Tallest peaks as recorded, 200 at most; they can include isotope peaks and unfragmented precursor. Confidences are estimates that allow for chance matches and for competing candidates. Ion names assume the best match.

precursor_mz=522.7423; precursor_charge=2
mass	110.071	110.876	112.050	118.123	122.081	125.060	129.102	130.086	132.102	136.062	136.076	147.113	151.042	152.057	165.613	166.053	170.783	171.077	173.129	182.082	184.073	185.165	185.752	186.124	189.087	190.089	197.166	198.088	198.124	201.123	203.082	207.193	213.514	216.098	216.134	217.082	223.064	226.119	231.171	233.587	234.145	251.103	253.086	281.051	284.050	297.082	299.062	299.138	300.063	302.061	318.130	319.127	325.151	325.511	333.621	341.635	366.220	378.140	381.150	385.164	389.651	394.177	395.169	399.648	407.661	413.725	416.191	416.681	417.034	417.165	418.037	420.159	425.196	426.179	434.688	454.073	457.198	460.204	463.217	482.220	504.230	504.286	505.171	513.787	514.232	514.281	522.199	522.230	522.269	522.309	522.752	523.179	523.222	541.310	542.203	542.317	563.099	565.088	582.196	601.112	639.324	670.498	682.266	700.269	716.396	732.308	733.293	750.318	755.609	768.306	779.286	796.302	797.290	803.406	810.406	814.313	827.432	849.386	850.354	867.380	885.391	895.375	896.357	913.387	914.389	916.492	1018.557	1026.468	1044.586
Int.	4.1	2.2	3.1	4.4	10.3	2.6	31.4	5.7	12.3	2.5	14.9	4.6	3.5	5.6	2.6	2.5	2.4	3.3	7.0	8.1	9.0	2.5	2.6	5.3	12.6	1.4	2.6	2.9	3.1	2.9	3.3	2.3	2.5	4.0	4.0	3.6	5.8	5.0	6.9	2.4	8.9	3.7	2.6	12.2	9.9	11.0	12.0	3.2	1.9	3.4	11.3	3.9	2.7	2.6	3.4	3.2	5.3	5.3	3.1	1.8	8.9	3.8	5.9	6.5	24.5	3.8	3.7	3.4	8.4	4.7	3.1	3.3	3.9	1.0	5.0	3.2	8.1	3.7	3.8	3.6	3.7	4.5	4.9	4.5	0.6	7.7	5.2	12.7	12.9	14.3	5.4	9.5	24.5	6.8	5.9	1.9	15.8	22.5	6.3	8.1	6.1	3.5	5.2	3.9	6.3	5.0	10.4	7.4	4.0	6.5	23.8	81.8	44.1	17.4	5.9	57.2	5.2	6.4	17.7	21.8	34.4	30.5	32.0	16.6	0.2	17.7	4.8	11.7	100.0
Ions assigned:
mz,ion
110.07,H immonium
132.10,y(1)
231.17,y(2)
341.64,b(6)-H2O 2+
378.14,b(3)-NH3
395.17,b(3)
407.66,b(7) 2+
457.20,b(8) 2+
514.23,p-NH3 2+
542.20,b(4)
582.20,b(5)-NH3
682.27,b(6)-H2O
700.27,b(6)
750.32,b(7)-CH4SO
796.30,b(7)-H2O
797.29,b(7)-NH3
814.31,b(7)
849.39,b(8)-CH4SO
885.39,a(8)
895.38,b(8)-H2O
896.36,b(8)-NH3
913.39,b(8)
914.39,b(8) iso1
Proposed sequence: QEHM[+15.9949]GTNVI [very strong]
Error: -0.5 ppm
Cleavages seen: 5 of 8
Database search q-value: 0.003
Taxon: Homo sapiens
Residues whose order the peaks leave open: Q1-H3, G5-T6

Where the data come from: The origin of the sample is Homo sapiens. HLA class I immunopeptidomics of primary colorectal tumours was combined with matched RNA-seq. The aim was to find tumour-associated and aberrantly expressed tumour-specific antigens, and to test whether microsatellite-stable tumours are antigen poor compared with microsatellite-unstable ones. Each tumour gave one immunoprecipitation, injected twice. Recorded for this sample: material: primary tumor tissue (sigmoid colon); clinical group: colon adenocarcinoma; extract: HLA class I peptides (W6/32 immunoprecipitation). Protease treatment was omitted before the peptides were measured. Spectra from Orbitrap Ascend.